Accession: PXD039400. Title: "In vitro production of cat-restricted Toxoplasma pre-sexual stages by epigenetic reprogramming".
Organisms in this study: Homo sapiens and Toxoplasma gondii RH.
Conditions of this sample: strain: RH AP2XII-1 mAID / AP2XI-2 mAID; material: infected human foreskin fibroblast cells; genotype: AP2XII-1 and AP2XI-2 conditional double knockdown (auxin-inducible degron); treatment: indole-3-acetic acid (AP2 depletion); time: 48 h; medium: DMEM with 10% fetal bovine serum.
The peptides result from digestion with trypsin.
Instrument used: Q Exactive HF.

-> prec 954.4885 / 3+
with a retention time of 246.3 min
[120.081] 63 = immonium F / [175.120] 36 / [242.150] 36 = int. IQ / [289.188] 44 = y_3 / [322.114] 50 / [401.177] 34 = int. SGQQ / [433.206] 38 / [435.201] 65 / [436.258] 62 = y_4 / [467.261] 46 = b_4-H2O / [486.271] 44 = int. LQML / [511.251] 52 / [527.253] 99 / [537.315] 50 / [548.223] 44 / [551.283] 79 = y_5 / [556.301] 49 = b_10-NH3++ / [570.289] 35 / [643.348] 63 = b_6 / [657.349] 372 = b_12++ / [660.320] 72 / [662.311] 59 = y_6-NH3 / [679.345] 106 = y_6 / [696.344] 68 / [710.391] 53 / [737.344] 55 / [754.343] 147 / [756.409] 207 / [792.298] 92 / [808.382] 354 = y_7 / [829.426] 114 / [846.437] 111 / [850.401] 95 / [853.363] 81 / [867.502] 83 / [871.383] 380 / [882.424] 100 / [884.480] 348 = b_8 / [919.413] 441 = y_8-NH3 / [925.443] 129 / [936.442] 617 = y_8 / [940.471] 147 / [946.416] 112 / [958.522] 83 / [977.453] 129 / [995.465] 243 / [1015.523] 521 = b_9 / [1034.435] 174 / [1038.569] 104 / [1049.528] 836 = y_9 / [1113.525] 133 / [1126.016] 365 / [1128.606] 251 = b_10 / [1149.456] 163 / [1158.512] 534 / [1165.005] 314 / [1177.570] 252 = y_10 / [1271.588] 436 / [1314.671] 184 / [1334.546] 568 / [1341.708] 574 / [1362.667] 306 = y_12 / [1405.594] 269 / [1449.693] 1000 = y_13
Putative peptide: DKIQSALQMLNAVSGQQIQEQDFAAK 99%
Molecular formula: C122H201N35O42S
Theoretical neutral mass: 2860.4389 Da
Error: +1.7 ppm
Share of listed intensity explained: 47%
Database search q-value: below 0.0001
Protein: ATPase ASNA1 homolog (TGVEG_231190, B9PGU1)
Protein positions: 179-204
Organism: Toxoplasma gondii
Precursor neutral mass: 2860.444 Da